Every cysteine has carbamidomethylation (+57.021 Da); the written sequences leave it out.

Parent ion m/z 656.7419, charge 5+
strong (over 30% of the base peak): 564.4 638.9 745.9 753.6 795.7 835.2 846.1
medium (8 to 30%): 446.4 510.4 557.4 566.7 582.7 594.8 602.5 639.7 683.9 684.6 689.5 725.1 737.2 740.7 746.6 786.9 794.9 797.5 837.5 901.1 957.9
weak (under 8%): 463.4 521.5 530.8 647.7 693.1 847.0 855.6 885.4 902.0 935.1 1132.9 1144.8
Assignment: KGFIPVNDKFETNVPNIYAIGDIATSHYR
Probability correct: 90%
Lower-ranked matches: none found
Modified residues: none
Elemental formula: C150H227N39O44
Calculated mass: 3278.6724 Da
Error: +0.2 ppm
Share of listed intensity explained: 61%
Protein match: Coenzyme A disulfide reductase (cdr, A6QFI1)
Organism: Staphylococcus aureus
Ions assigned: 446.4 [b4], 510.4 [y9(2+)], 530.8 [b14(3+)], 564.4 [y15(3+)], 566.7 [y10(2+)], 602.5 [y11(2+)], 683.9 [y12(2+)], 693.1 [b18(3+)], 740.7 [y13(2+)], 745.9 [b13(2+)], 786.9 [b14-NH3(2+) or b14-H2O(2+)], 795.7 [b14(2+)], 797.5 [y14(2+)], 835.2 [b15-H2O(2+)], 846.1 [y15(2+)], 901.1 [b16(2+)], 957.9 [b17(2+)]

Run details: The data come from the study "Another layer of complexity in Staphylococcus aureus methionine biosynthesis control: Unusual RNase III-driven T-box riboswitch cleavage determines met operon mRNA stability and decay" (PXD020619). Sample from Staphylococcus aureus subsp. aureus str. Newman. Sample details: strain: Newman; material: cells; medium: chemically defined medium without methionine; treatment: methionine addition after methionine deprivation; dose: 10 mM methionine. Protein cleavage by trypsin. Expect fragment mass errors of up to 0.5 m/z.